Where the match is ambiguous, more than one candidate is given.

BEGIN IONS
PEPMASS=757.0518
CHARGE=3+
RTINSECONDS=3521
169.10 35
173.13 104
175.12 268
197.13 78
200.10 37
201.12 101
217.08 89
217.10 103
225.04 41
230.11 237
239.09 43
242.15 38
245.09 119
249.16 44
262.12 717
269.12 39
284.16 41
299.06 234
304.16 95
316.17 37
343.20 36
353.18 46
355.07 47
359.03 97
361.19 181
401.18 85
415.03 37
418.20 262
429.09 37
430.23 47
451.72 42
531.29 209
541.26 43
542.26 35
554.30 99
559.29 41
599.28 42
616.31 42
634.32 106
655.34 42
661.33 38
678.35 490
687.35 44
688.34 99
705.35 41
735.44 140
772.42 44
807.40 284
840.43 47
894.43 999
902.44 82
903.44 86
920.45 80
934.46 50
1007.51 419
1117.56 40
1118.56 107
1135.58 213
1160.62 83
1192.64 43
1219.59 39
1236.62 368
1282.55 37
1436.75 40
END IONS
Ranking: {"FNVTTAAQSITQLSEFLNER": 0.99}
Calculated mass: 2268.1386 Da | Precursor mass error: -2.2 ppm | Order not shown by the fragments: F1-N2, T4-A6
Ion assignments: {"894.43": "y7", "262.12": "b2", "678.35": "y5", "1007.51": "y8", "1236.62": "y10", "807.40": "y6", "175.12": "y1", "418.20": "y3", "230.11": "int. TQ", "1135.58": "y9", "531.29": "y4", "361.19": "b3", "245.09": "b2-NH3", "1118.56": "y9-NH3", "634.32": "b6", "173.13": "int. VT-CO", "201.12": "int. VT", "688.34": "b7-NH3", "304.16": "y2", "217.08": "int. SE", "903.44": "b9-H2O M+1", "401.18": "y3-NH3", "902.44": "b9-H2O", "920.45": "b9", "430.23": "int. QSIT", "687.35": "b7-H2O", "616.31": "b6-H2O", "705.35": "b7", "559.29": "y9-H2O++", "1117.56": "b11-NH3", "1436.75": "y12", "1219.59": "y10-NH3", "661.33": "y5-NH3", "242.15": "int. QL", "200.10": "int. AQ", "343.20": "int. ITQ"}

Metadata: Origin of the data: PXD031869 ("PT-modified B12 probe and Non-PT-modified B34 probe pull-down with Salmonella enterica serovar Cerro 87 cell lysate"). The sample is from Salmonella enterica subsp. enterica serovar Cerro. Recorded for this sample: strain: Cerro 87; material: cell lysate pull-down; medium: LB; treatment: PT-modified DNA probe B12 pull-down. The sample was digested using trypsin. These spectra were measured on Q Exactive.